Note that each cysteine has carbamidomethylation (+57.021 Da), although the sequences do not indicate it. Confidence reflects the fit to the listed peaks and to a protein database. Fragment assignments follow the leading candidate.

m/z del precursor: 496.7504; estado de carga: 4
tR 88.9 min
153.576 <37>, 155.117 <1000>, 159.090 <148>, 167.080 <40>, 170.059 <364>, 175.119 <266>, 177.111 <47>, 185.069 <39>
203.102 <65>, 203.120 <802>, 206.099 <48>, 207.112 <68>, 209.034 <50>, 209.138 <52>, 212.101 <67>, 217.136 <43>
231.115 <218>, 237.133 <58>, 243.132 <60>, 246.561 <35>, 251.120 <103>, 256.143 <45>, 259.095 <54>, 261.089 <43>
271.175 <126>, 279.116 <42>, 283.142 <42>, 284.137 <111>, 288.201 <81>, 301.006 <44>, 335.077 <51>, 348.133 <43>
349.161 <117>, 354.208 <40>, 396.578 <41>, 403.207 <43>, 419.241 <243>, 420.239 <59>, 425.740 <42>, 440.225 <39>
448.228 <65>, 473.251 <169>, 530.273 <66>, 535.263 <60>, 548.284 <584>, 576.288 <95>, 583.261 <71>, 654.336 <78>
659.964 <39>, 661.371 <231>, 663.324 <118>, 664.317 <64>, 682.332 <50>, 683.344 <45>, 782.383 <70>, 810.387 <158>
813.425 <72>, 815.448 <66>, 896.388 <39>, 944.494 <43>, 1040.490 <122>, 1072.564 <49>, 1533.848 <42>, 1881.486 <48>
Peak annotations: 175.12 (y1); 288.20 (y2); 419.24 (y3); 548.28 (y4); 661.37 (y5); 944.49 (y7); 1072.56 (y9); 231.12 (b2); 1040.49 (b10); 271.18 (y2-NH3); 530.27 (y4-H2O); 203.12 (a2); 209.14 (internal HV-CO); 212.10 (internal PN); 237.13 (internal HV); 243.13 (internal LE); 251.12 (internal MF-CO); 256.14 (internal PW-CO); 261.09 (internal EM); 279.12 (internal MF); 284.14 (internal PW); 349.16 (internal PNH); 448.23 (internal PNHV); 576.29 (internal PNHVGA); 159.09 (Imm-W)
Rank 1: VMFSPNHVGAPWLEMIR (almost certain, 99%)
Molecular formula: C91H138N24O22S2
Monoisotopic mass: 1982.9859 Da
Error: -6.7 ppm
Explained intensity: 52%
Backbone bonds with an ion: 8 of 16
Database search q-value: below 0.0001
From protein: Plastocyanin-like domain-containing protein (NITMOv2_3660, A0A0K2GHG0)
Taxon: Nitrospira moscoviensis
Residues the ladder does not order: V1-M2, F3-V8, G9-A10, P11-W12

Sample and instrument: Origin (species): Nitrospira moscoviensis. The sample: run type: fraction series; strain: M-1; genome: NZ_CP011801.1; material: cells; medium: NOB mineral salts medium with nitrite; setting: membrane bioreactor, steady state; extract: soluble protein fraction, high pH reversed-phase fractionated; fraction: high pH fraction 8. Proteolysis: trypsin. Which instrument? Q Exactive.